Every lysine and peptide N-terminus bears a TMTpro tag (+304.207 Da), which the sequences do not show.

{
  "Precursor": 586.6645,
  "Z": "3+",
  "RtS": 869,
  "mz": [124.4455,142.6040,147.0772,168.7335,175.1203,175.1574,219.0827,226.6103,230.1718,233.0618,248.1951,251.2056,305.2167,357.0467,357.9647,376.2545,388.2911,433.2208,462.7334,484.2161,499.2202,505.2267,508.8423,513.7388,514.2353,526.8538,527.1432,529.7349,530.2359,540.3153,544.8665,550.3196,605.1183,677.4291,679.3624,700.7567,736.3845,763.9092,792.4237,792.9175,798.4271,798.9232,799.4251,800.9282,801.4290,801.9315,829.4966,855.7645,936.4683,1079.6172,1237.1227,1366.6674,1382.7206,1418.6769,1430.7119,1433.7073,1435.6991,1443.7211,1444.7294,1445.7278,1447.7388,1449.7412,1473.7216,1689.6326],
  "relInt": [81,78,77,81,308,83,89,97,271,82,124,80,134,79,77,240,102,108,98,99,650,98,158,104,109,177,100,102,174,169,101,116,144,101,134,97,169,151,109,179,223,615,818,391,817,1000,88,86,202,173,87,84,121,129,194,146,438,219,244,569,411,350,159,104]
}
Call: ASSEGAEQSKR (confidence 90%)
Modified residues: only the fixed ones
Chemical formula: C60[13C]14H126N18[15N]4O26
Cleavages seen: 6 of 10
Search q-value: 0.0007
From protein: Bridging integrator 2 (Bin2, D3Z6Q9)
Position in protein: 390-400
Protein's organism: Mus musculus
Order not fixed by the main ion series: A6-E7, Q8-K10
Peak labels:
| m/z | ion |
|---|---|
| 175.1203 | y_1 +R |
| 1079.6172 | y_7 |
| 540.3153 | y_7++ |
| 1382.7206 | y_10 +SSE |
| 376.2545 | b_1 +A |
| 550.3196 | b_3 +SS |
| 679.3624 | b_4 +E |
| 736.3845 | b_5 +G |
| 936.4683 | b_7 +AE |
| 677.4291 | y_3-NH3 |
| 305.2167 | whole tag |

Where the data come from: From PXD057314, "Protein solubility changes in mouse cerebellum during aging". Source organism: Mus musculus. Sample conditions: run type: fraction series; material: cerebellum; fraction: 54. Digest: trypsin. Measured on Orbitrap Exploris 480 (HCD).